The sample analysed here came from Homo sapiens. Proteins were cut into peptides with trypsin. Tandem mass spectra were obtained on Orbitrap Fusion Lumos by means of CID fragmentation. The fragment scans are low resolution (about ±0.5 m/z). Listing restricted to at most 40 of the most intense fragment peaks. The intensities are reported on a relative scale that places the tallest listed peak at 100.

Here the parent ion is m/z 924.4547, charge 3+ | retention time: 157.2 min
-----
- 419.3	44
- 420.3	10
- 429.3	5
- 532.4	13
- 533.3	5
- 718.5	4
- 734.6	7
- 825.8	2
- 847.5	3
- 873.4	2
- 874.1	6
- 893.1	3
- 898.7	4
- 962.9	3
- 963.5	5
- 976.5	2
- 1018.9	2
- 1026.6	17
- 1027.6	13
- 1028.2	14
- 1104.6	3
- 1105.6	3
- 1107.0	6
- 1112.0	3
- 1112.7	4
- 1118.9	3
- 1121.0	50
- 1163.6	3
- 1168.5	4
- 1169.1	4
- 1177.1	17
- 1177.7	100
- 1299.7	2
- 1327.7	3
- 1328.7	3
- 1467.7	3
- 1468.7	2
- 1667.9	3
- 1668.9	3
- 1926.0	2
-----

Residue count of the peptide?
It has 21 residues.

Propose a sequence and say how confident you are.
(tmt)-QAPEENQPTNESLQEEWIPFR, 0.99

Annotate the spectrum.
{"419.3": "y3", "1026.6": "b7", "1177.1": "b18²⁺", "532.4": "y4", "420.3": "y3 isotope", "734.6": "b11²⁺", "533.3": "y4 isotope", "429.3": "b2", "718.5": "y5", "1668.9": "b13 isotope", "962.9": "b15²⁺", "1104.6": "y8", "1667.9": "b13", "847.5": "y6", "1467.7": "b11", "1468.7": "b11 isotope", "976.5": "y7", "873.4": "y14²⁺"}